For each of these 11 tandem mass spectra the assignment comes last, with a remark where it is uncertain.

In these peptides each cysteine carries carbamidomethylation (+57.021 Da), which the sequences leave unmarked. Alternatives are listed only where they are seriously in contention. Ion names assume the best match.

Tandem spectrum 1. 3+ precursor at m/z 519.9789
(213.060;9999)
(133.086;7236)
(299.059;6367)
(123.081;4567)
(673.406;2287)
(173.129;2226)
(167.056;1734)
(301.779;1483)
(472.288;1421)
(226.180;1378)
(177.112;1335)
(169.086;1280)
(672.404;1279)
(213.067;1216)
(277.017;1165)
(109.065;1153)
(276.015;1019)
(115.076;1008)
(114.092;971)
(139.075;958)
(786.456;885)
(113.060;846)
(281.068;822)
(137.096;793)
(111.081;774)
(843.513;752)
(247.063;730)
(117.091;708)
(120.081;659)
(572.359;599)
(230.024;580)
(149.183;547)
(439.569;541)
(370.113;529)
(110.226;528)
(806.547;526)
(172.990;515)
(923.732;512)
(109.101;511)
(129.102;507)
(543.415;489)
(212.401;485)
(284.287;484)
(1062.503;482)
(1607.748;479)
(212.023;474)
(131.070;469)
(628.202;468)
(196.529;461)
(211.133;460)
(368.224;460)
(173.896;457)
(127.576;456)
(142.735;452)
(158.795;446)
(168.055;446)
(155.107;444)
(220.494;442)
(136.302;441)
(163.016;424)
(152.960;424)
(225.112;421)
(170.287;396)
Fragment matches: none
ID: not identified

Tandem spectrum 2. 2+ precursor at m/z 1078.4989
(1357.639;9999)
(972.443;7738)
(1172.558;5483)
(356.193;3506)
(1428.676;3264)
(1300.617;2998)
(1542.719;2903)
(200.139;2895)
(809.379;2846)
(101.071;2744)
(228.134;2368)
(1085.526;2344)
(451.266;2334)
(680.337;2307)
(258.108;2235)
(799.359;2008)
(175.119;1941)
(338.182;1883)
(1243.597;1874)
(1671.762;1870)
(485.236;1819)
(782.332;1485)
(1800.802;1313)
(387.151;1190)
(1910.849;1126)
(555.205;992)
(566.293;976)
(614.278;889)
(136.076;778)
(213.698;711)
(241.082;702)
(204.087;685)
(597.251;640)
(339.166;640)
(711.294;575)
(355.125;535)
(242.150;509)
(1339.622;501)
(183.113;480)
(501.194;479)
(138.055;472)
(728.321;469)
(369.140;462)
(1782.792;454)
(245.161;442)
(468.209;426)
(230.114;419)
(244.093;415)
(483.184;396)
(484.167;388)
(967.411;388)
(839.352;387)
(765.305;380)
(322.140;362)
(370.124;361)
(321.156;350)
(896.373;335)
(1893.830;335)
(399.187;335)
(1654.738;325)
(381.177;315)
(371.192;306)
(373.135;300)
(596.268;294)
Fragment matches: 1357.639 = y12, 972.443 = y7, 1172.558 = y9, 356.193 = b3, 1428.676 = y13, 1300.617 = y11, 1542.719 = y14, 200.139 = a2, 809.379 = y6, 101.071 = immonium Q, 228.134 = b2, 1085.526 = y8, 451.266 = y3, 680.337 = y5, 258.108 = internal QE, 799.359 = b7, 175.119 = y1, 338.182 = y2, 1243.597 = y10, 1671.762 = y15, 485.236 = b4, 782.332 = b7-NH3, 1800.802 = y16, 387.151 = internal QEE, 1910.849 = y17-H2O, 566.293 = y4, 614.278 = b5, 136.076 = immonium Y, 597.251 = b5-NH3, 339.166 = b3-NH3, 711.294 = b6-NH3, 355.125 = internal EEN-H2O, 242.150 = internal LQ, 1339.622 = y12-H2O, 501.194 = internal QEEN, 728.321 = b6, 369.140 = internal QEE-H2O, 1782.792 = y16-H2O, 468.209 = b4-NH3, 230.114 = internal QE-CO, 244.093 = internal EN, 967.411 = b10-NH3, 839.352 = b8-NH3, 321.156 = y2-NH3, 896.373 = b9-NH3, 1654.738 = y15-NH3, 371.192 = internal LQE, 373.135 = internal EEN, 596.268 = b5-H2O
ID: NLQEENAGGASIYENDLYR
Chance of being right: 99%
Not ruled out: none
Modifications: none; Explained intensity: 92%; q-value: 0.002; Protein match: GBF-interacting protein 1 N-terminal domain-containing protein (LOC107770296, A0A1S3XYV0)

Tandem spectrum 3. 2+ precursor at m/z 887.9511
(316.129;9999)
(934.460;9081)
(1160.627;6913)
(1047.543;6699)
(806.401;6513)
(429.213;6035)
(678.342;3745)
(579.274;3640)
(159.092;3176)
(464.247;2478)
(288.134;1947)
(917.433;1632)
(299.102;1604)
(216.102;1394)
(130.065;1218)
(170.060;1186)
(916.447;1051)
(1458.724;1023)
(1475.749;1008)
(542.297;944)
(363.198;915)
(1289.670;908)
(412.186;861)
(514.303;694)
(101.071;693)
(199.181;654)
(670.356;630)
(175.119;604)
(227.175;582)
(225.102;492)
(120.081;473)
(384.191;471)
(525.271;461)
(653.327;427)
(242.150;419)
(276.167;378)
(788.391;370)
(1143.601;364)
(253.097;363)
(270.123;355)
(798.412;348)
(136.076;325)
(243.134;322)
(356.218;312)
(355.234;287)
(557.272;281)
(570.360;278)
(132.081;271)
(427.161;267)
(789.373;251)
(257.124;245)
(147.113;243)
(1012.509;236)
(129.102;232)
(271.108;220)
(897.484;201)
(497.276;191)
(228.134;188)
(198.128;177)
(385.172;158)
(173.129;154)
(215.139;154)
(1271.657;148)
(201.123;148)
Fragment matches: none
ID: none found

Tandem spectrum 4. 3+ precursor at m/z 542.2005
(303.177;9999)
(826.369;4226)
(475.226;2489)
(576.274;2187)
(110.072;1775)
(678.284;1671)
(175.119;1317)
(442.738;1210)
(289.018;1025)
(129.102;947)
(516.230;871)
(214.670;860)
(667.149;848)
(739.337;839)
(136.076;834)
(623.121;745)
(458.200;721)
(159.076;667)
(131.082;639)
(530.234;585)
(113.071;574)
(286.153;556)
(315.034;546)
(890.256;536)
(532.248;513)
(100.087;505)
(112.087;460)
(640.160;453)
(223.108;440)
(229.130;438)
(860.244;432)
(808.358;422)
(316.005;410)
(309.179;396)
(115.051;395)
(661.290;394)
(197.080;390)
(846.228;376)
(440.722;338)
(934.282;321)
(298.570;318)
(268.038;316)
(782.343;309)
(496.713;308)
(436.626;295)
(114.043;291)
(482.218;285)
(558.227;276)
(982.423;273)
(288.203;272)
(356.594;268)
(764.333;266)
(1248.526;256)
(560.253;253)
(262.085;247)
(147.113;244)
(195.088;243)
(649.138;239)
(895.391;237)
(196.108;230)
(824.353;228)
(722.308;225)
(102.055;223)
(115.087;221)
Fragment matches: none
ID: none found

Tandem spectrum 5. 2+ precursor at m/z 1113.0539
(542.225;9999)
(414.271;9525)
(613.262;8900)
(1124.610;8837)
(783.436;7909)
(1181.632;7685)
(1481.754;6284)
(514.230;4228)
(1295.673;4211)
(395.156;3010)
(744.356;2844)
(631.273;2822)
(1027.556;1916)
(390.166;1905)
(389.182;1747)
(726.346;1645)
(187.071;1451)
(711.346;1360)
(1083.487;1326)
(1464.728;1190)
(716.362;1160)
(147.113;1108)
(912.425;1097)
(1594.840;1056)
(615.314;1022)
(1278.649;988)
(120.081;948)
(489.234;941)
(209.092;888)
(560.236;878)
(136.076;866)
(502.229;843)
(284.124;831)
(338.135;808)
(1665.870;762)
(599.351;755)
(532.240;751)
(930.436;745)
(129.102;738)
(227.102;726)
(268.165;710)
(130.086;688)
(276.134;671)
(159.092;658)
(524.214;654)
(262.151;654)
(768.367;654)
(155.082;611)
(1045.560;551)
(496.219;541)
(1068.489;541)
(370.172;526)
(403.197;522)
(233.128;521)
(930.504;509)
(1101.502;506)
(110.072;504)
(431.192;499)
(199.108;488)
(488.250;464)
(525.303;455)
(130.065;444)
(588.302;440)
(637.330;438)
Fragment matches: 542.225 = b5-H2O, 414.271 = y4, 613.262 = b6-H2O, 1124.610 = y11, 783.436 = y8, 1181.632 = y12, 1481.754 = y14, 1295.673 = y13, 395.156 = b4-H2O, 744.356 = b7, 631.273 = b6, 1027.556 = y10, 389.182 = internal FPSG, 726.346 = b7-H2O, 187.071 = internal EG, 1083.487 = b10-H2O, 1464.728 = y14-NH3, 716.362 = a7, 147.113 = y1, 912.425 = b8-H2O, 1594.840 = y15, 615.314 = internal PEGFAI, 1278.649 = y13-NH3, 120.081 = immonium F, 209.092 = b2-H2O, 560.236 = b5, 502.229 = internal PEGFA, 284.124 = internal PEG, 338.135 = b3-H2O, 1665.870 = y16, 599.351 = y6, 532.240 = a5, 930.436 = b8, 129.102 = y1-H2O, 227.102 = b2, 268.165 = internal PGI, 130.086 = y1-NH3, 276.134 = internal GFA, 159.092 = immonium W, 155.082 = internal GP, 370.172 = internal PSGQ, 930.504 = y9, 1101.502 = b10, 431.192 = internal PEGF, 199.108 = a2, 525.303 = y5-NH3
ID: EPEGFAIWNGPPFPSGQPGIK
Chance of being right: 99%
Not ruled out: none
Modifications: none; Explained intensity: 86%; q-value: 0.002

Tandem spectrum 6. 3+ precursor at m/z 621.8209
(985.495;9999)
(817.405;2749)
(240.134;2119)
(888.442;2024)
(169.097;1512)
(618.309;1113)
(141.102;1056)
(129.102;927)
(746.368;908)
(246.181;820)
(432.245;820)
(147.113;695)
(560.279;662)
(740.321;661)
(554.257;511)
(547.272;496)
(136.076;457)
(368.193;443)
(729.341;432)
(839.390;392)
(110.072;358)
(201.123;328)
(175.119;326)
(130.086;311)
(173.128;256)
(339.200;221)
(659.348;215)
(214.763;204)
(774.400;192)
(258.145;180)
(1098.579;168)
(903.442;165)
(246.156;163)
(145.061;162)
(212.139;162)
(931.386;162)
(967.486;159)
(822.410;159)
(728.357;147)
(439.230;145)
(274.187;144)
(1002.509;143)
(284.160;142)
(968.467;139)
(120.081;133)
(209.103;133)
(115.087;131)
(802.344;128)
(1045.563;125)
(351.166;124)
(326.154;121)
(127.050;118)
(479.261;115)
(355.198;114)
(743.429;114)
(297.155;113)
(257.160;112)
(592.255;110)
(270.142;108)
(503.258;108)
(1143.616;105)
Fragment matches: none
ID: unknown

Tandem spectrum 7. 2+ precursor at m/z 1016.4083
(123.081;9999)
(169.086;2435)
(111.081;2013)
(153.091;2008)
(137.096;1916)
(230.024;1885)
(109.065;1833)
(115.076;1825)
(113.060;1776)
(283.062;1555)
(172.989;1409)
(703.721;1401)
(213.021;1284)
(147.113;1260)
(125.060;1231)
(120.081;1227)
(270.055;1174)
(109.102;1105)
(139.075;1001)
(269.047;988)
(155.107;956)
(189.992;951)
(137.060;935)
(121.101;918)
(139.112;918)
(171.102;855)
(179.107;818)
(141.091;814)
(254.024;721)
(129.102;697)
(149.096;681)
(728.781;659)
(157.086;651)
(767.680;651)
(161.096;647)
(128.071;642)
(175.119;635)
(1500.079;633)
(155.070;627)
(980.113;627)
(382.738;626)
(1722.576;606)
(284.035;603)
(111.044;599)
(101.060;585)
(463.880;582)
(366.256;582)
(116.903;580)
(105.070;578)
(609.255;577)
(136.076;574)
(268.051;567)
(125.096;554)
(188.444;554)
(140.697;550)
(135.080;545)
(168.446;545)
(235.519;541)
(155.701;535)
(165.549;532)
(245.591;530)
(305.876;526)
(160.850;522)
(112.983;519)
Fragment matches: none
ID: unassigned

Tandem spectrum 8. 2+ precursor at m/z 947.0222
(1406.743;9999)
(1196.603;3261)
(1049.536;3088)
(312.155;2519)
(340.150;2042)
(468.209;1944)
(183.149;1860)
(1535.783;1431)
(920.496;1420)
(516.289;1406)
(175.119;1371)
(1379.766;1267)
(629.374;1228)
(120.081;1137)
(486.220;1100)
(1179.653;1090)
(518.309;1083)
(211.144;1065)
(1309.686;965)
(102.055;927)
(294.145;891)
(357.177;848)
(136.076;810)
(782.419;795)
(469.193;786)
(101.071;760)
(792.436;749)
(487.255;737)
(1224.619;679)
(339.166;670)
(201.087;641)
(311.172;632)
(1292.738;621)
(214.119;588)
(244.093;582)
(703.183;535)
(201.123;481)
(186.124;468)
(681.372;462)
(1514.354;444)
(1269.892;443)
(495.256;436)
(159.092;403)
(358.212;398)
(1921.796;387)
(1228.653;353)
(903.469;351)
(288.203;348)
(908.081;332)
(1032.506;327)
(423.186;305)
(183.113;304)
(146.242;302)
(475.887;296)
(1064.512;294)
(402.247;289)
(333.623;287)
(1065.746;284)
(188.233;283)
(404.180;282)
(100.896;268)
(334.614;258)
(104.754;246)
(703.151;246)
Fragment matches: none
ID: none found

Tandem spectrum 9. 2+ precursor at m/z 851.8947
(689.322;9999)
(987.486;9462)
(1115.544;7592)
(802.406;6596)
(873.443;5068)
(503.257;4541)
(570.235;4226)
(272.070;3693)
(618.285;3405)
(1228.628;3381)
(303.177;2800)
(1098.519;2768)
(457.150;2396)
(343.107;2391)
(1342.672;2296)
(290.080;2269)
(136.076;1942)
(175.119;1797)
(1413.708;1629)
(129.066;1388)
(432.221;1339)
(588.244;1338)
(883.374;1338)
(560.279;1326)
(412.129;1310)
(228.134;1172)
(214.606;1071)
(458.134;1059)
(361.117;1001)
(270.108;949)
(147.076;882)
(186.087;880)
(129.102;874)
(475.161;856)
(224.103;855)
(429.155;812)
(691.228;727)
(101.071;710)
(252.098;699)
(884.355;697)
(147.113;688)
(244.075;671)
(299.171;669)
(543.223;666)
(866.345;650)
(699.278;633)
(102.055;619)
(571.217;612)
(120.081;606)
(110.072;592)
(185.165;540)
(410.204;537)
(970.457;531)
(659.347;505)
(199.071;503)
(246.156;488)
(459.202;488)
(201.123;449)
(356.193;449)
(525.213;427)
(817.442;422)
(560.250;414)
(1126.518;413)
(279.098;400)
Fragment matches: 1115.544 = y8, 570.235 = b5-H2O, 1228.628 = y9, 1098.519 = y8-NH3, 457.150 = b4-H2O, 343.107 = b3-H2O, 1342.672 = y10, 136.076 = immonium Y, 588.244 = b5, 458.134 = b4-NH3, 361.117 = b3, 129.102 = y1-H2O, 475.161 = b4, 147.113 = y1, 571.217 = b5-NH3, 560.250 = a5
ID: NMDNLMRRYM(ox)NTK
Chance of being right: 65%
Not ruled out: none

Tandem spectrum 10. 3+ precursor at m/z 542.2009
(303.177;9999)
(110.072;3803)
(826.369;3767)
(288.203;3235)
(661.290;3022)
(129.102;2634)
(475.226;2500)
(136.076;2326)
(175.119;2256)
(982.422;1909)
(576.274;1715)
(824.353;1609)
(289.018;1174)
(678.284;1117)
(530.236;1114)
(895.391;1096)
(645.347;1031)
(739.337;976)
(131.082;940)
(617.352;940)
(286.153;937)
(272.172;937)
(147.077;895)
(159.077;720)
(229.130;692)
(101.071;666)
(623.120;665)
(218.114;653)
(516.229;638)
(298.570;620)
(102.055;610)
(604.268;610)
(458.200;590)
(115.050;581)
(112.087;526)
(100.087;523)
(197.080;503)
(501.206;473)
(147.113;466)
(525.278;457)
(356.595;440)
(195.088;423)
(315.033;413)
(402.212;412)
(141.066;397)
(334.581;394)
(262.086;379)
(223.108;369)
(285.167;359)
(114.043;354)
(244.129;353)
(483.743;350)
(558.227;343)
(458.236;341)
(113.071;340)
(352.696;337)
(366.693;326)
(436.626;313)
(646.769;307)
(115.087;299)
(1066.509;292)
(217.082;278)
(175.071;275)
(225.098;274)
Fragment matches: none
ID: none found

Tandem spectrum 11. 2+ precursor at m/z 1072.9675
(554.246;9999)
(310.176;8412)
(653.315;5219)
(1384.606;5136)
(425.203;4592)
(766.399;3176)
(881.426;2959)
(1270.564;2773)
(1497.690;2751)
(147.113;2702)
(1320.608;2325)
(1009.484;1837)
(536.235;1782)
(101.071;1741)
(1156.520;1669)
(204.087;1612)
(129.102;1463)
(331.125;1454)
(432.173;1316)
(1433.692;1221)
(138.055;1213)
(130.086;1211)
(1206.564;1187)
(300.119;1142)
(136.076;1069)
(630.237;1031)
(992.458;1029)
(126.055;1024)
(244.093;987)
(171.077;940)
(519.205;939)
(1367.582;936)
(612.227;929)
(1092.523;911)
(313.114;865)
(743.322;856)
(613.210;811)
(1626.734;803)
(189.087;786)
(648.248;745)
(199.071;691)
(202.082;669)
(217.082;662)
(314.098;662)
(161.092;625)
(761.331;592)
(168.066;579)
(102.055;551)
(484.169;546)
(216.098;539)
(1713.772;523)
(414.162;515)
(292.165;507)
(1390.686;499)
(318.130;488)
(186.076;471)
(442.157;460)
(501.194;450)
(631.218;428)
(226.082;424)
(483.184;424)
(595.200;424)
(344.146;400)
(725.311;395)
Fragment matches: 554.246 = y4, 310.176 = y2, 653.315 = y5, 1384.606 = y11, 425.203 = y3, 766.399 = y6, 881.426 = y7, 1270.564 = y10, 1497.690 = y12, 147.113 = y1, 1320.608 = y11-CH4SO, 1009.484 = y8, 536.235 = y4-H2O, 101.071 = immonium Q, 1156.520 = y9, 129.102 = y1-H2O, 331.125 = internal NSE, 1433.692 = y12-CH4SO, 130.086 = y1-NH3, 1206.564 = y10-CH4SO, 300.119 = b3-NH3, 136.076 = immonium Y, 630.237 = b6-NH3, 992.458 = y8-NH3, 244.093 = internal QD, 171.077 = b2-H2O, 1367.582 = y11-NH3, 1092.523 = y9-CH4SO, 313.114 = internal NSE-H2O, 743.322 = b7-NH3, 1626.734 = y13, 189.087 = b2, 199.071 = internal SE-H2O, 202.082 = internal NS, 217.082 = internal SE, 161.092 = a2, 102.055 = immonium E, 216.098 = internal SQ, 1713.772 = y14, 414.162 = b4-NH3, 292.165 = y2-H2O, 501.194 = b5-NH3, 344.146 = internal VED
ID: TSQNSELNNM(ox)QDLVEDYK selected as M+1
Chance of being right: 90%
Not ruled out: none
Modifications: oxidation on M10; Explained intensity: 84%

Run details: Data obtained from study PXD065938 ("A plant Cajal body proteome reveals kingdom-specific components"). The sample under study is from Nicotiana benthamiana. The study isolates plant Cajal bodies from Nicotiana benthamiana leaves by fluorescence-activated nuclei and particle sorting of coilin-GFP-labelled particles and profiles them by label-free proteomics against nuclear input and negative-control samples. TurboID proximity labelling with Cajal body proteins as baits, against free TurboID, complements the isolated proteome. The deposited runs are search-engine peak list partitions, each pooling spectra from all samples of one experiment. Formaldehyde-fixed leaves; FANS then FAPS of CoilinA-GFP particles, ultracentrifugation; or TurboID biotin labelling with streptavidin enrichment. SDS-PAGE in-gel digestion, C18 StageTips; nanoLC-MS/MS on Exploris 480 (top20 HCD) or Q Exactive HF (top7). The protease used was trypsin. Processing: isotope clusters collapsed and converted to charge 1; other peaks left as measured.